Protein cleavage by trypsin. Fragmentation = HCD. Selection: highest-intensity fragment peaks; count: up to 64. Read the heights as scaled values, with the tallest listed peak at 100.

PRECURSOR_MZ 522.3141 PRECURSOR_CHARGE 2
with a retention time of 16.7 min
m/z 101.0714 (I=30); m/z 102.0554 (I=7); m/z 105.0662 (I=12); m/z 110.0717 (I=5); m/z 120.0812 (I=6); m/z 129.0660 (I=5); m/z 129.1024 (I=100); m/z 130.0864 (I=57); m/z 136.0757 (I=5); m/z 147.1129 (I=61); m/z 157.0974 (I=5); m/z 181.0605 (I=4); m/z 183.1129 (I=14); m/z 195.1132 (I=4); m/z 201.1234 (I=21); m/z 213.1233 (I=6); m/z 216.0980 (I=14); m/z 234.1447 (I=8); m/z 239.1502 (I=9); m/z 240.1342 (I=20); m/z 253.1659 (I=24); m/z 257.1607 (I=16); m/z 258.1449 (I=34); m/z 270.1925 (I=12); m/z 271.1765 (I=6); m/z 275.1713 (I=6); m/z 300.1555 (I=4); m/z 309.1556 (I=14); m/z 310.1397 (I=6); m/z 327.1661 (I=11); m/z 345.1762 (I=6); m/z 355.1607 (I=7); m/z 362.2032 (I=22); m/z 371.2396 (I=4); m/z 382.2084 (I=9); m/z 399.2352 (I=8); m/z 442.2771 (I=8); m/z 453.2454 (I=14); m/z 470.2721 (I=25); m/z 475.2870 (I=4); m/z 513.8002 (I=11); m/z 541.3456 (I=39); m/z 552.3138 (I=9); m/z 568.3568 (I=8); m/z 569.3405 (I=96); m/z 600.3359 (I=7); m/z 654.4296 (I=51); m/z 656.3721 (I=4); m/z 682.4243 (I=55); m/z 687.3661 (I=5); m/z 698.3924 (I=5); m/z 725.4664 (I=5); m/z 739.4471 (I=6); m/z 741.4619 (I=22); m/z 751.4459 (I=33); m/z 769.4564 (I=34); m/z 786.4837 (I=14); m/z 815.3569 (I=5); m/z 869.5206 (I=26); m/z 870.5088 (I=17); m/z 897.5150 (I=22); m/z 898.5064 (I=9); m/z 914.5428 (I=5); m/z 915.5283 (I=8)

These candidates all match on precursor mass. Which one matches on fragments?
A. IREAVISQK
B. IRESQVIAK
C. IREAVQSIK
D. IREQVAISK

A, that is, IREAVISQK.

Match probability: 0.99
Assigned peaks:
147.1129,y1
275.1713,y2
362.2032,y3
475.2870,y4
270.1925,b2
399.2352,b3
470.2721,b4
569.3405,b5
682.4243,b6
769.4564,b7
897.5150,b8
129.1024,y1-H2O
130.0864,y1-NH3
257.1607,y2-H2O
258.1449,y2-NH3
345.1762,y3-NH3
253.1659,b2-NH3
382.2084,b3-NH3
453.2454,b4-NH3
552.3138,b5-NH3
751.4459,b7-H2O
371.2396,a3
442.2771,a4
541.3456,a5
654.4296,a6
741.4619,a7
869.5206,a8
513.8002,p-NH3^2
183.1129,int. IS-H2O
201.1234,int. IS
216.0980,int. SQ
300.1555,int. EAV
101.0714,imm Q
102.0554,imm E